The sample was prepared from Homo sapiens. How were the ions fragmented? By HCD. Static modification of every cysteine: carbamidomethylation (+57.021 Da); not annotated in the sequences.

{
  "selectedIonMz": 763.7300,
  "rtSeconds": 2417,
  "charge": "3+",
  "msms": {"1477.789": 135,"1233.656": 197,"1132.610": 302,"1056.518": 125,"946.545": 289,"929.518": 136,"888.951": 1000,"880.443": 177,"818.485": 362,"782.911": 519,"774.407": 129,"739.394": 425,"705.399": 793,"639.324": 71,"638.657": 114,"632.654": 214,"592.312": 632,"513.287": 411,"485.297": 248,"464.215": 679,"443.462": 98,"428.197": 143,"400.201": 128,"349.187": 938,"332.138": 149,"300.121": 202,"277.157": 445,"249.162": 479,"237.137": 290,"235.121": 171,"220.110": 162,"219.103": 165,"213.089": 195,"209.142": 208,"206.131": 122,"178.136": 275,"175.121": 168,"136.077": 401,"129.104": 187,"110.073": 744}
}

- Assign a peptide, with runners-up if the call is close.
  LYVHPDSPFTGEQLLKQMVS (prob. 99%)

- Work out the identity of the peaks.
  110.07: immonium H, 136.08: immonium Y, 209.14: VH-CO internal, 213.09: PD internal, 235.12: HP internal, 237.14: VH internal, 249.16: a2, 277.16: b2, 300.12: PDS internal, 400.20: YVH internal, 464.22: y4, 513.29: b4, 592.31: y5, 638.66: y17+++, 705.40: y6, 739.39: y13++, 782.91: y14++, 818.49: y7, 880.44: y16-NH3++, 888.95: y16++, 929.52: y8-NH3, 946.55: y8, 1056.52: b9, 1132.61: y10, 1233.66: y11, 1477.79: y13